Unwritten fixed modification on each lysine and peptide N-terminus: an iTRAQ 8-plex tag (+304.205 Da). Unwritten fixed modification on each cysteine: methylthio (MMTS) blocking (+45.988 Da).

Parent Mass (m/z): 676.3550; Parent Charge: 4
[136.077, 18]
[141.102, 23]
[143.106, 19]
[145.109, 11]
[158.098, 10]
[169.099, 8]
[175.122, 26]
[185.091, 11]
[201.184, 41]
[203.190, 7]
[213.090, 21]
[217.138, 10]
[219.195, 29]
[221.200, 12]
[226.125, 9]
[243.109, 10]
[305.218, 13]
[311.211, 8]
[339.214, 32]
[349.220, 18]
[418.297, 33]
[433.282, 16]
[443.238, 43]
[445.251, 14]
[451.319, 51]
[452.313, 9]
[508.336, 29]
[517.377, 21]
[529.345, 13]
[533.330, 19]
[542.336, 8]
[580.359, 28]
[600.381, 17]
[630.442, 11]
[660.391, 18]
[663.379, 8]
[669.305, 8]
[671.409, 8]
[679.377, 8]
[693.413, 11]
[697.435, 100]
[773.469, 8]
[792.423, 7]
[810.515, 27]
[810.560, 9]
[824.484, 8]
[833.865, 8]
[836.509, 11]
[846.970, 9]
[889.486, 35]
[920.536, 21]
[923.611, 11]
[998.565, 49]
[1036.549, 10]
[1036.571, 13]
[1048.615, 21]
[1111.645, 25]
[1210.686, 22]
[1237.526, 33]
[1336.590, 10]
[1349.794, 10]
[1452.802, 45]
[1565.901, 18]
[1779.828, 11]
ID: DRDNDSDDVESNLLLPAGIALR
Confidence: 0.90
Monoisotopic mass: 2701.3826 Da; Precursor mass error: +3.1 ppm; Bond coverage: 9 of 21; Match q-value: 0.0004; Protein: Myoferlin (MYOF, Q9NZM1); Order not fixed by the main ion series: D1-D8, E10-N12, G18-L21
Assigned peaks: y1 = 175.122, y5 = 529.345, y6 = 600.381, y7 = 697.435, y7++ = 349.220, y8 = 810.515, y9 = 923.611, b8 = 1237.526, b9 = 1336.590, b12++ = 833.865, y13-NH3 = 1349.794, a3 = 663.379

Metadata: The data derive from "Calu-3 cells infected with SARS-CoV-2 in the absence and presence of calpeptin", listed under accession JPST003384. Taxon: Homo sapiens. Recorded for this sample: strain: Calu-3; material: cells. Enzyme: trypsin. The mass spectrometer was TripleTOF 5600.